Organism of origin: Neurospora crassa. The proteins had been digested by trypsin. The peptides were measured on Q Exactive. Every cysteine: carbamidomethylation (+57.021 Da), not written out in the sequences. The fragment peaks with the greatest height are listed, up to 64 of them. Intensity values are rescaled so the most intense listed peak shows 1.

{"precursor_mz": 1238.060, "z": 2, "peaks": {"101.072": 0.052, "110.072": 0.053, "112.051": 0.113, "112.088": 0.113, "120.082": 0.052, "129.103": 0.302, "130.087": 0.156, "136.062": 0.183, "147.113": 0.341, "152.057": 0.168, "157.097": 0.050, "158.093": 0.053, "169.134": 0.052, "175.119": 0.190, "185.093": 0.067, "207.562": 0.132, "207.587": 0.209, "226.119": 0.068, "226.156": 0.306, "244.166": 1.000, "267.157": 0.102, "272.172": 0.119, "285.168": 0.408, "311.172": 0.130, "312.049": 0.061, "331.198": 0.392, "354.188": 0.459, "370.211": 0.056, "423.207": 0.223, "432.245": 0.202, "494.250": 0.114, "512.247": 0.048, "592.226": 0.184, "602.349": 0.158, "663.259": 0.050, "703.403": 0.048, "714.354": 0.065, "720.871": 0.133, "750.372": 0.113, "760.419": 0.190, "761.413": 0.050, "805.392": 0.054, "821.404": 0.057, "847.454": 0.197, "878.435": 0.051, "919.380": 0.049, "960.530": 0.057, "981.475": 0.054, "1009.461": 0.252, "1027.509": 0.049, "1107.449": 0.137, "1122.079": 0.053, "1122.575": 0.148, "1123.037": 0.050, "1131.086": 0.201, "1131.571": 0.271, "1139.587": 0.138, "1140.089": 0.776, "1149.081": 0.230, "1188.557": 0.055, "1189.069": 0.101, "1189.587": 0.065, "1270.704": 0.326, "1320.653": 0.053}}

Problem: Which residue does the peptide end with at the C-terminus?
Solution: K = lysine.

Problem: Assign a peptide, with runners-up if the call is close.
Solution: {"RQS[+79.9663]S[+79.9663]AAGQAGMPVNLSGTGLTSPK": 0.99}

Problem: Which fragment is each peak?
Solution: {"y2": 244.166, "b3-H3PO4": 354.188, "b2": 285.168, "y3": 331.198, "y1": 147.113, "y13": 1270.704, "y2-H2O": 226.156, "y1-H2O": 129.103, "y4": 432.245, "y9": 847.454, "y8": 760.419, "b5-H3PO4": 592.226, "y6": 602.349, "y1-NH3": 130.087, "b11-H3PO4": 1107.449, "y15-H2O²⁺": 720.871, "internal-PVN": 311.172, "immonium R-NH3": 112.088, "b2-H2O": 267.157, "p-H3PO4²⁺": 1189.069, "internal-SP": 185.093, "y10": 960.530, "immonium Q": 101.072, "internal-SP-CO": 157.097, "b6-H3PO4": 663.259, "b9-H3PO4": 919.380, "y7": 703.403}

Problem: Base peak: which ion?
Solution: It is y2 at m/z 244.166: the last 2 residues (PK), charge 1+.